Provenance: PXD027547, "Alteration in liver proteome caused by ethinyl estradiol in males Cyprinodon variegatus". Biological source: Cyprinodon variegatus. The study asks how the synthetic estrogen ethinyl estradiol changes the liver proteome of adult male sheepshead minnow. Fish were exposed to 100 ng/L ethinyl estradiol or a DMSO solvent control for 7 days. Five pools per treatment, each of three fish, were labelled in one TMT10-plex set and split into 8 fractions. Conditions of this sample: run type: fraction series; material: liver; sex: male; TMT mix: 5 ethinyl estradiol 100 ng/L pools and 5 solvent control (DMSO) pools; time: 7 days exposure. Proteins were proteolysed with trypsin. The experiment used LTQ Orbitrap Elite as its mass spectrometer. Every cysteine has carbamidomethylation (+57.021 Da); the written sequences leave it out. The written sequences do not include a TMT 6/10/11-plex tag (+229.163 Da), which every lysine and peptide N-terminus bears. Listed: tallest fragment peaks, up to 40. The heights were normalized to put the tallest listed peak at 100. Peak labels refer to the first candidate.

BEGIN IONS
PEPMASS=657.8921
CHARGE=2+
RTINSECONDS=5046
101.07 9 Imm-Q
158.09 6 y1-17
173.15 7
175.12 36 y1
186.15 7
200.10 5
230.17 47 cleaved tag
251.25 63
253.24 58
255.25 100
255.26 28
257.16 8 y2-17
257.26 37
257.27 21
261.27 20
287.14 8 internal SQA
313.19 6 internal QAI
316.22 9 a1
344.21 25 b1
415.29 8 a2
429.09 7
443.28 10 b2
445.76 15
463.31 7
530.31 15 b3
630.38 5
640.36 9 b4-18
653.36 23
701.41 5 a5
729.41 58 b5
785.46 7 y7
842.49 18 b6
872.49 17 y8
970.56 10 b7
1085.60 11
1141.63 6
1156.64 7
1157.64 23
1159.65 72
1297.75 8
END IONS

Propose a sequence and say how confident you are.
1. NVSQAIQAVR: 0.99

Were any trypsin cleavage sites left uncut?
No missed sites.

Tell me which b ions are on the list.
b1, b2, b3, b5, b6 and b7.

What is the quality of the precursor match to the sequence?
Error in ppm: +5.9 (calculated m/z 657.8882).

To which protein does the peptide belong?
Alpha-aminoadipic semialdehyde synthase, mitochondrial (A0A3Q2FFP1), residues 140 to 149.